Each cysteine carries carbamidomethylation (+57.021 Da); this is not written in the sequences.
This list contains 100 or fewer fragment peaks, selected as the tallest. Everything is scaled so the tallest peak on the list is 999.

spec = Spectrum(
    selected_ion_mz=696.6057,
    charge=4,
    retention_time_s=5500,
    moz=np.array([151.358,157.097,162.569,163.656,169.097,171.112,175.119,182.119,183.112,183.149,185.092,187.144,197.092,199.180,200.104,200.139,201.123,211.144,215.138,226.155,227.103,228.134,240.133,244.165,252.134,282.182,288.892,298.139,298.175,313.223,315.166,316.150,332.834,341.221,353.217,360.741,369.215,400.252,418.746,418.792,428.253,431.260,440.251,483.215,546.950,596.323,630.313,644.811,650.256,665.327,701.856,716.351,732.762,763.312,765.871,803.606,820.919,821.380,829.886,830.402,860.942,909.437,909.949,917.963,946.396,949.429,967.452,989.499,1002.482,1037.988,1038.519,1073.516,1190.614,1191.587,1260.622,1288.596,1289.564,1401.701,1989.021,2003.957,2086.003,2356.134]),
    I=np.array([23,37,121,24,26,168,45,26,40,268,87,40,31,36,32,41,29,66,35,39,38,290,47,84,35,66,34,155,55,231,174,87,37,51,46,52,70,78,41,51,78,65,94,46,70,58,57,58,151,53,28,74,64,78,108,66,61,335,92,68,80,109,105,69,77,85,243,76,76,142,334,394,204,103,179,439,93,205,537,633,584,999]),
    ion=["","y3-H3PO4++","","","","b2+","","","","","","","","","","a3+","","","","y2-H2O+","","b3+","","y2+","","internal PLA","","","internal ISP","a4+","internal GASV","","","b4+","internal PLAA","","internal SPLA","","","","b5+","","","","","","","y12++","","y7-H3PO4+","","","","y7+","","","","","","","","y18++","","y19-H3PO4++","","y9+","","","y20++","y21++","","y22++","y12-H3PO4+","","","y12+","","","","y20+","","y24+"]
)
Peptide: GLGISPLAAADGASVSKPEISVSAHGS[+79.9663]PK - 0.55; GLGISPLAAADGASVSKPEISVS[+79.9663]AHGSPK - 0.40
The fragments leave the site open.

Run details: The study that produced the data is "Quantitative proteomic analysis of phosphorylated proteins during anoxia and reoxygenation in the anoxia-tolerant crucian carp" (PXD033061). The sample derives from Carassius carassius. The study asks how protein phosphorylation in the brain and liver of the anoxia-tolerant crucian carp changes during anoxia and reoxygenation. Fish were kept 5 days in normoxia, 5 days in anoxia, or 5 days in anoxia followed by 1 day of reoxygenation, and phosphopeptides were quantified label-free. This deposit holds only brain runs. Experimental condition: material: brain; extract: phosphopeptides (TiO2 enrichment). Peptides were generated by digestion with trypsin. Data were collected on Q Exactive.